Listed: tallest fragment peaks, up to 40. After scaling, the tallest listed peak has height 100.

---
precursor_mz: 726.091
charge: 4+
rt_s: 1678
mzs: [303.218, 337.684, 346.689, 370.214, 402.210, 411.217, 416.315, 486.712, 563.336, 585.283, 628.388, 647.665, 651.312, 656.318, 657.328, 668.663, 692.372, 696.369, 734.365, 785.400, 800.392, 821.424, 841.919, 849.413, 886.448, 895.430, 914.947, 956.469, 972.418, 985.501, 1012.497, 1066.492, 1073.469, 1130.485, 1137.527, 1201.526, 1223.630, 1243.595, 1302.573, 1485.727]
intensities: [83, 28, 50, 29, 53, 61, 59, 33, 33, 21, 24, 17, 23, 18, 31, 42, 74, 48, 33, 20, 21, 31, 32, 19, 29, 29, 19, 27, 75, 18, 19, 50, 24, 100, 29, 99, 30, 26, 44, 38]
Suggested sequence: SQAETGEIKGHYLNATAGTC[+47.9847]EEM[+15.9949]IKR
P(correct): 20%
Not ruled out: SQAETGEIKGHYLNATAGTC[+47.9847]EEM[+15.9949]LKR (20%)
Peak assignments under the best match: 303.218 = y2; 337.684 = y5-18^2; 346.689 = y5^2; 402.210 = y6-18^2; 411.217 = y6^2; 486.712 = y7^2; 563.336 = y4; 651.312 = b12^2; 692.372 = y5; 800.392 = b15^2; 821.424 = y6; 841.919 = b16-18^2; 886.448 = b17^2; 914.947 = b18^2; 956.469 = b19-18^2; 972.418 = y7; 1066.492 = y9-64; 1073.469 = y8; 1130.485 = y9; 1137.527 = y10-64; 1201.526 = y10; 1243.595 = y22^2; 1302.573 = y11

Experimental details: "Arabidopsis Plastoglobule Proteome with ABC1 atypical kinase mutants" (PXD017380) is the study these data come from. The sample material stems from Arabidopsis thaliana. Sample details: strain: Col-0; time: 2.5 weeks growth; medium: soil, 16 hour photoperiod. Proteins were proteolysed with trypsin. The data come from Q Exactive.